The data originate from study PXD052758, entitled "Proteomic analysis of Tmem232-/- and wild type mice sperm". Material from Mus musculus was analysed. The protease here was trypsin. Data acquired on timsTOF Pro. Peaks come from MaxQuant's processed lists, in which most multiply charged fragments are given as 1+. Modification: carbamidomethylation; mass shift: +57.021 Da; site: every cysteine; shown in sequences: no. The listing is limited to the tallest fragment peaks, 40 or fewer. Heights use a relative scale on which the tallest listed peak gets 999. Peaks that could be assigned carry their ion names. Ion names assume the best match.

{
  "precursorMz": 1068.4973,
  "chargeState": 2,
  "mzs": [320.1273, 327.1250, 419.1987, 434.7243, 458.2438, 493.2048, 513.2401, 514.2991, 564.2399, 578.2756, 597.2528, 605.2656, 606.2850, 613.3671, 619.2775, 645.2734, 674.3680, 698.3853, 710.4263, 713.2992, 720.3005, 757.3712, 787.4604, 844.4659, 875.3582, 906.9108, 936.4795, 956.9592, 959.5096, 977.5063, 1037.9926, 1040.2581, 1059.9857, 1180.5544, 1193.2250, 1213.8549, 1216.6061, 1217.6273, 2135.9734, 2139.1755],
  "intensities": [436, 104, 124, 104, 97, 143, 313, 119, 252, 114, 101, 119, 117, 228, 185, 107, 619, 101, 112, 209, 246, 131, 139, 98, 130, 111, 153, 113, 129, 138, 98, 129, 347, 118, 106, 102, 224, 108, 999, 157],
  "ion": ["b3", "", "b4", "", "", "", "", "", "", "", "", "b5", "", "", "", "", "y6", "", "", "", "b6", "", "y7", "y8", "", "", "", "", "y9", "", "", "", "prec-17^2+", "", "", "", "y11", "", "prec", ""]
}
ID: M(ox)ATVWDEAEQDGIGEEVLK (prob. 0.99)
Elemental formula: C91H142N22O35S
Calculated monoisotopic mass: 2134.9729 Da
Error: +3.4 ppm
Matched intensity: 47%
Bonds covered: 9 of 18
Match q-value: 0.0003
Protein's organism: Mus musculus